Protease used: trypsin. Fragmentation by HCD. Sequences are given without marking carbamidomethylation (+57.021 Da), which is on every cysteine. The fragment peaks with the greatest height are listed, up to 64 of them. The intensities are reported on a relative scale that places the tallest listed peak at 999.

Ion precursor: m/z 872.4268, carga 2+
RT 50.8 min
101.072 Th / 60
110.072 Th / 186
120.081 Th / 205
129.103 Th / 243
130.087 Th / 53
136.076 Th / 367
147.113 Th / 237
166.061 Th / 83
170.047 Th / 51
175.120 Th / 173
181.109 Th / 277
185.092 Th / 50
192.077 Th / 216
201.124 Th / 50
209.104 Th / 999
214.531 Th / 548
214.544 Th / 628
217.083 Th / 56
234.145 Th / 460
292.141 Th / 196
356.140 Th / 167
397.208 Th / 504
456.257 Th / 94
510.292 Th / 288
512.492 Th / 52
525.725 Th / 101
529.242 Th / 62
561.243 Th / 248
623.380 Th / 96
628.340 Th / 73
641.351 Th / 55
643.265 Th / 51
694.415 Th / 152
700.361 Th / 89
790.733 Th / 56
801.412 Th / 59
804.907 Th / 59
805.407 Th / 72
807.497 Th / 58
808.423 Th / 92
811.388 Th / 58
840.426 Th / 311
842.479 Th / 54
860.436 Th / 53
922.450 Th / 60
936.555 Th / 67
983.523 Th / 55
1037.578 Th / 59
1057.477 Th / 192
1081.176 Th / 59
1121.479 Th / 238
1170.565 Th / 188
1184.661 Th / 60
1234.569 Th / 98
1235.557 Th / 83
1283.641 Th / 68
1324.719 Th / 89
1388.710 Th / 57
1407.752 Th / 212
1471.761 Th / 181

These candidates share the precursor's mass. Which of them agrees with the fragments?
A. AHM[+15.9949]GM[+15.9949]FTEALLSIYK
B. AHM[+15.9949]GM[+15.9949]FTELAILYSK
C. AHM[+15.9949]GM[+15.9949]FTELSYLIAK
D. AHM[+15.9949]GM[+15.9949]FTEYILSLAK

Which one? B, AHM[+15.9949]GM[+15.9949]FTELAILYSK. Compare the matched b and y ions: 13 for A, 16 for B, 10 for C and 8 for D.

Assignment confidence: near certain, 99%
Annotated peaks: imm H 110.072 | imm F 120.081 | y1-H2O+ 129.103 | y1-NH3+ 130.087 | imm Y 136.076 | y1+ 147.113 | a2+ 181.109 | b2+ 209.104 | y2+ 234.145 | b3-CH4SO+ 292.141 | b3+ 356.140 | y3+ 397.208 | y4+ 510.292 | b9++ 525.725 | b10++ 561.243 | y5+ 623.380 | b6-CH4SO+ 643.265 | y6+ 694.415 | y7+ 807.497 | precursor-CH4SO++ 840.426 | y9+ 1037.578 | b10-CH4SO+ 1057.477 | b10+ 1121.479 | b11-CH4SO+ 1170.565 | y10+ 1184.661 | b11+ 1234.569 | b12-CH4SO+ 1283.641 | y12-CH4SO+ 1324.719 | y12+ 1388.710 | y13-CH4SO+ 1471.761